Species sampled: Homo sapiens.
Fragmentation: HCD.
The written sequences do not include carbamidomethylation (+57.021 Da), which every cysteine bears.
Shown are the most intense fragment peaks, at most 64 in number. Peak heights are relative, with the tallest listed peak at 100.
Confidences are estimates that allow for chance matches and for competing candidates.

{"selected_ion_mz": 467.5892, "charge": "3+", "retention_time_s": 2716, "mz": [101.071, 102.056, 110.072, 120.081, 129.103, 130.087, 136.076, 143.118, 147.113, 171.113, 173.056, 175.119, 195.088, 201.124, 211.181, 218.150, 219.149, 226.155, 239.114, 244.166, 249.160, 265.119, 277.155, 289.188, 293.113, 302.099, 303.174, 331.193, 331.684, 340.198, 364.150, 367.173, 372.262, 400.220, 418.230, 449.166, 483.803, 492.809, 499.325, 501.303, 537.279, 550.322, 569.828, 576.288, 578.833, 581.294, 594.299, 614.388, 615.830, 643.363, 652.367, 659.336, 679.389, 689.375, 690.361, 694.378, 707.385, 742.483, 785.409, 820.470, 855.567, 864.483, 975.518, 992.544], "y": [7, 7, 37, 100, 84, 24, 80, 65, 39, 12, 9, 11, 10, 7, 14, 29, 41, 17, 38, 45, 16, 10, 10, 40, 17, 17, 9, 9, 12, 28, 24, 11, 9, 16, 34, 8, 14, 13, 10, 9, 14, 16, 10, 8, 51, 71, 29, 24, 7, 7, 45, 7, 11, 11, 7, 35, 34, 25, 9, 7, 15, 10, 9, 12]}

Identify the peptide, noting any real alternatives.
GLTHQGLLYEAAK (confidence 99%)

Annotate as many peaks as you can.
Imm-Q 101.071, Imm-E 102.056, Imm-H 110.072, y1-H2O 129.103, y1-NH3 130.087, Imm-Y 136.076, a2 143.118, y1 147.113, b2 171.113, y2-NH3 201.124, y2 218.150, internal TH 239.114, a3 244.166, internal LY-CO 249.160, internal YE-CO 265.119, internal LY 277.155, y3 289.188, internal YE 293.113, internal YEA 364.150, internal THQ 367.173, y4-H2O 400.220, y4 418.230, b5 537.279, b6-H2O 576.288, y5 581.294, b6 594.299, y11++ 615.830, a7 679.389, b7-H2O 689.375, b7-NH3 690.361, y6 694.378, b7 707.385, b8 820.470, y8 864.483, y9-NH3 975.518, y9 992.544